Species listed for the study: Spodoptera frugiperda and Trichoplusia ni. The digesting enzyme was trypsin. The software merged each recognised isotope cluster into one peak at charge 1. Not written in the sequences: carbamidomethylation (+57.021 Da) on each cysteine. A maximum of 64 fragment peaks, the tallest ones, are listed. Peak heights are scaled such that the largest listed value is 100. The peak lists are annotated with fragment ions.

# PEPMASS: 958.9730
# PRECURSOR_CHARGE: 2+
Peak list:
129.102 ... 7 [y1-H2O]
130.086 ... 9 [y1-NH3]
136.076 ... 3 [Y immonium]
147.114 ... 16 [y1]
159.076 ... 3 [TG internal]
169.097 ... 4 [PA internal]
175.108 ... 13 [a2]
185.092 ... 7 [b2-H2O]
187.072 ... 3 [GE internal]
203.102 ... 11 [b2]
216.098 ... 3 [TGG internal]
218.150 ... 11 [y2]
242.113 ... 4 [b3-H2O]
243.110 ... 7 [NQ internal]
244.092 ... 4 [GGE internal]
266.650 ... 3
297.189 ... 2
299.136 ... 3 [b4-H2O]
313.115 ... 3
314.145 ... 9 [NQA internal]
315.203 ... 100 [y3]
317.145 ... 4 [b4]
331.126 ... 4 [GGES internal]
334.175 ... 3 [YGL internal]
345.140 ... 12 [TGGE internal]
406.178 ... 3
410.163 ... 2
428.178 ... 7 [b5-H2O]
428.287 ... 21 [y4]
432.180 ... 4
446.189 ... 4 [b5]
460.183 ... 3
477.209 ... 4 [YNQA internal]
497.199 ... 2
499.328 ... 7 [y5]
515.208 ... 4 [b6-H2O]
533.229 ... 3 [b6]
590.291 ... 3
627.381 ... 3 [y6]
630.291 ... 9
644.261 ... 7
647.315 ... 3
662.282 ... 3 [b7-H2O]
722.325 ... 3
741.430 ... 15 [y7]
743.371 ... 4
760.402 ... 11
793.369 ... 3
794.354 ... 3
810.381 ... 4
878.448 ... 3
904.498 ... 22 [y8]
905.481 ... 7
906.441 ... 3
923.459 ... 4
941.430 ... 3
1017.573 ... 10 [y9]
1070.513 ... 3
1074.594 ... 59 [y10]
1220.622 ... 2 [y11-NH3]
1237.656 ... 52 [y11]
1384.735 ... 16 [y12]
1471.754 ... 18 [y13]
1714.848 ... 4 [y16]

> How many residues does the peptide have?
18 residues.

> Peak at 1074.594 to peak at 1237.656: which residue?
Observed difference: 163.062. Matching residue: tyrosine (Y). Residue mass: 163.063.

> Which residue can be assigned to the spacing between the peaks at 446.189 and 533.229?
The match is serine (S): gap 87.040, residue mass 87.032.

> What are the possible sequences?
TTGGESFYGLYNQALPAK, confident, 99%

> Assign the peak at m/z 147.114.
The signal at m/z 147.114 corresponds to y1, namely the last residue (K), charge 1+.

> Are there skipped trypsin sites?
None were missed.

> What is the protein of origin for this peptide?
Acylamino-acid-releasing enzyme (LOC113492196, A0A7E5VAP2, Trichoplusia ni), residues 333 to 350.